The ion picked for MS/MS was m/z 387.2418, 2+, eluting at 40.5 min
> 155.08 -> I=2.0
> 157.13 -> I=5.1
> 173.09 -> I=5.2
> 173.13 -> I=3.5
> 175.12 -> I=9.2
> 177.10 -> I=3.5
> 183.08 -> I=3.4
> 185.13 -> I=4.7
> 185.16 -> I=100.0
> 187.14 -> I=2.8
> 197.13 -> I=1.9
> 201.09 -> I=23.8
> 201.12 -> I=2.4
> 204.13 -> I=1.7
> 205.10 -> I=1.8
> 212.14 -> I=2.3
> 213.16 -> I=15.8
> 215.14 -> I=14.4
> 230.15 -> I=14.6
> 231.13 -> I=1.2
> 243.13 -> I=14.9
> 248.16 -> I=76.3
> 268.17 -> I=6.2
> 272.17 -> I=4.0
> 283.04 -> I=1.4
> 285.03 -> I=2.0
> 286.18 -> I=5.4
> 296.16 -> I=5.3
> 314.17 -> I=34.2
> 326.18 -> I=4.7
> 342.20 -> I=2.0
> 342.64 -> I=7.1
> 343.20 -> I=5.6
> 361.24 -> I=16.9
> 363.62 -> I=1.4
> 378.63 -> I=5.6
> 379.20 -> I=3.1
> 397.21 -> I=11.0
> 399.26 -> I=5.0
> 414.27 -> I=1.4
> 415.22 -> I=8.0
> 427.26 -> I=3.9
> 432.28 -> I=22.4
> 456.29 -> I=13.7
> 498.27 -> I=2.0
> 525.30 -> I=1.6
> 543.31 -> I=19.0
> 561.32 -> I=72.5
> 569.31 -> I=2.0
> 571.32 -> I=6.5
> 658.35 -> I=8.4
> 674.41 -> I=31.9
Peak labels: 173.09 is int EA-CO, 183.08 is int EA-H2O, 185.16 is a2, 187.14 is int IT-CO, 197.13 is int IT-H2O, 201.09 is int EA, 213.16 is b2, 215.14 is int IT, 230.15 is y2-H2O, 231.13 is y2-NH3, 243.13 is int IE, 248.16 is y2, 268.17 is int AIT-H2O, 286.18 is int AIT, 296.16 is int IEA-H2O, 314.17 is int IEA, 342.20 is b3, 361.24 is y3, 414.27 is y4-H2O, 415.22 is int EAIT, 427.26 is int IEAI, 432.28 is y4, 543.31 is y5-H2O, 561.32 is y5, 674.41 is y6
Sequence: VIEAITK [very high, 99%]
Mass error: -0.5 ppm
Intensity explained: 81%
Bond coverage: 5 of 6
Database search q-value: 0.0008
Protein match: Nitrogen regulatory protein P-II 2 (glnK, Q9HTR6)
Protein positions: 73-79
Organism: Pseudomonas aeruginosa
Observed mass: 772.469 Da
Residues whose order the peaks leave open: T6-K7

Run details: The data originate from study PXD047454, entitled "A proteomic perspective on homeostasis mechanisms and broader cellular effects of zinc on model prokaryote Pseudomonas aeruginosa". Sample: Pseudomonas aeruginosa PAO1. Recorded for this sample: material: cells; medium: M9 minimal medium; time: 16 h (mid-log phase). Enzyme used for proteolysis: trypsin. The measurements were made on Q Exactive.